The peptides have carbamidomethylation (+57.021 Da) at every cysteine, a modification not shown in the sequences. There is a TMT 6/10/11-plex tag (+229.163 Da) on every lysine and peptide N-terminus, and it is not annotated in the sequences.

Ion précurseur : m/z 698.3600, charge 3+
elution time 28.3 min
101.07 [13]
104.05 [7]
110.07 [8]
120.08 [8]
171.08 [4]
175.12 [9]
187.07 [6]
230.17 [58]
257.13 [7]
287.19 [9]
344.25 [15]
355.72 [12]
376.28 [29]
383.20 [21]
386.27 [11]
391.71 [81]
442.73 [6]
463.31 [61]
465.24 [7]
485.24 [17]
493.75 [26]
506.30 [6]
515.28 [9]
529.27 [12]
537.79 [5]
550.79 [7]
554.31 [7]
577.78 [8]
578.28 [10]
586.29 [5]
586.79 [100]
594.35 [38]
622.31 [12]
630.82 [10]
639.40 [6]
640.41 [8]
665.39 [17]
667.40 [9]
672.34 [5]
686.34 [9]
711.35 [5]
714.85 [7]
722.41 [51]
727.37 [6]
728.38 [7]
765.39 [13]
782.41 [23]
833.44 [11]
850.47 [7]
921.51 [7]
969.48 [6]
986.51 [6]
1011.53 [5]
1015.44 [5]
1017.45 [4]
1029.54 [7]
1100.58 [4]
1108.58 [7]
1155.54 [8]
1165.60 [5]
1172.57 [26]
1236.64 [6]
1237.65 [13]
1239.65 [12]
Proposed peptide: RHSGDFGADAQGAMSK
Assignment confidence: 99%
Modifications: only the fixed ones
Molecular formula: C82[13C]8H143N25[15N]2O28S
Explained intensity: 77%
Backbone bonds with an ion: 12 of 15
Source protein: Myoglobin (Mb, P04247)
Residues: 119-134
Species: Mus musculus
Order not shown by the fragments: H2-D5
Labelled peaks: y1 at 376.28, y2 at 463.31, y3 at 594.35, y4 at 665.39, y5 at 722.41, y6 at 850.47, y7 at 921.51, b1 at 386.27, b5 at 782.41, b5 2+ at 391.71, b6 2+ at 465.24, b7 at 986.51, b7 2+ at 493.75, b8 2+ at 529.27, b9 at 1172.57, b9 2+ at 586.79, b10 2+ at 622.31, b11 2+ at 686.34, b12 2+ at 714.85, y6-NH3 at 833.44, b2-NH3 at 506.30, b5-NH3 at 765.39, b5-NH3 2+ at 383.20, b7-NH3 at 969.48, b7-NH3 2+ at 485.24, b9-NH3 at 1155.54, b9-H2O 2+ at 577.78, b9-NH3 2+ at 578.28, internal-AD at 187.07, internal-AQG at 257.13, immonium Q at 101.07, immonium M at 104.05, immonium H at 110.07, immonium F at 120.08, tag ion at 230.17

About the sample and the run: The analysed material came from Mus musculus. Sample conditions: material: skeletal muscle. Protease: trypsin. The spectra were recorded on Q Exactive HF.